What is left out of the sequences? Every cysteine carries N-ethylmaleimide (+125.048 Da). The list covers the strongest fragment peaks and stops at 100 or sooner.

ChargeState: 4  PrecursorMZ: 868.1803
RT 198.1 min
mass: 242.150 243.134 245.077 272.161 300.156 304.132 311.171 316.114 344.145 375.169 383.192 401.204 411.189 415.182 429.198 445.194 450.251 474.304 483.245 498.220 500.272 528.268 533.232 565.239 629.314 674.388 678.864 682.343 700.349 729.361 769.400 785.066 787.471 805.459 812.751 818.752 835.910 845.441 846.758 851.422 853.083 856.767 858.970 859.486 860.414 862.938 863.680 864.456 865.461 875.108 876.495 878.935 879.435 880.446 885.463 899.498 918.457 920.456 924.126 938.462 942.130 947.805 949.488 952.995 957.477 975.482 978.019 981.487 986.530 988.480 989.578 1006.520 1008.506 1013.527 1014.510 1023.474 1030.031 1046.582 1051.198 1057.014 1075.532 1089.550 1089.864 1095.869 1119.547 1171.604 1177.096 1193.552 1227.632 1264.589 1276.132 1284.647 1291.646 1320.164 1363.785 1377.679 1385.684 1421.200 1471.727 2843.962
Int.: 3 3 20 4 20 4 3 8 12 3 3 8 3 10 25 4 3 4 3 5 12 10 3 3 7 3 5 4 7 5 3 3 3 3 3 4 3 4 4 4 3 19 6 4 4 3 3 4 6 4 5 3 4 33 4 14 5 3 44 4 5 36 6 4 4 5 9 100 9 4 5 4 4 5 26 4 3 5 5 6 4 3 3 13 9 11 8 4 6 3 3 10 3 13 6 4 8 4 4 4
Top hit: LADEVTAMANTLCELRQEGKGQSPQAESLVR 0.99
Modified residues: only the fixed ones | Chemical formula: C144H241N43O52S2 | Monoisotopic mass: 3468.6977 Da | Intensity explained: 71% | Bonds covered: 18 of 30 | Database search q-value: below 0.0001 | Residues the ladder does not order: L12-L15, R16-E18, G19-K20, G21-Q22, P24-Q25, A26-E27, S28-R31
Interpreted peaks:
int EL	243.134
int DE	245.077
a(3)	272.161
b(3)	300.156
int TAM	304.132
int ADE	316.114
int DEV	344.145
int TAMA	375.169
a(4)	401.204
b(4)-H2O	411.189
int ADEV	415.182
b(4)	429.198
int DEVT	445.194
y(8)²⁺	450.251
y(4)	474.304
a(5)	500.272
b(5)	528.268
b(6)	629.314
y(6)	674.388
y(13)²⁺	678.864
b(7)-H2O	682.343
b(7)	700.349
y(20)³⁺	785.066
y(21)³⁺	818.752
y(22)³⁺	856.767
parent-H2O⁴⁺	863.680
y(23)³⁺	880.446
y(16)²⁺	885.463
y(8)	899.498
y(24)³⁺	924.126
y(25)³⁺	947.805
y(26)³⁺	981.487
y(9)	986.530
y(27)³⁺	1014.510
y(29)³⁺	1095.869
y(30)³⁺	1119.547
y(11)	1171.604
y(20)²⁺	1177.096
y(21)²⁺	1227.632
y(22)-NH3²⁺	1276.132
y(22)²⁺	1284.647
y(23)²⁺	1320.164
y(24)²⁺	1385.684
y(25)²⁺	1421.200
y(26)²⁺	1471.727

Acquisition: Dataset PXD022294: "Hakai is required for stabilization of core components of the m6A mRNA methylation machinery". This one is from Drosophila melanogaster. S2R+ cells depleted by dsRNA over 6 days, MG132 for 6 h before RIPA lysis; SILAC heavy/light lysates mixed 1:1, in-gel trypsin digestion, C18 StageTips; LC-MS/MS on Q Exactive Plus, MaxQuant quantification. Experimental condition: strain: S2R+; material: cells; genotype: control knockdown (lacZ dsRNA). Proteolysis was carried out with trypsin. Instrument: Q Exactive Plus (fragmentation by HCD).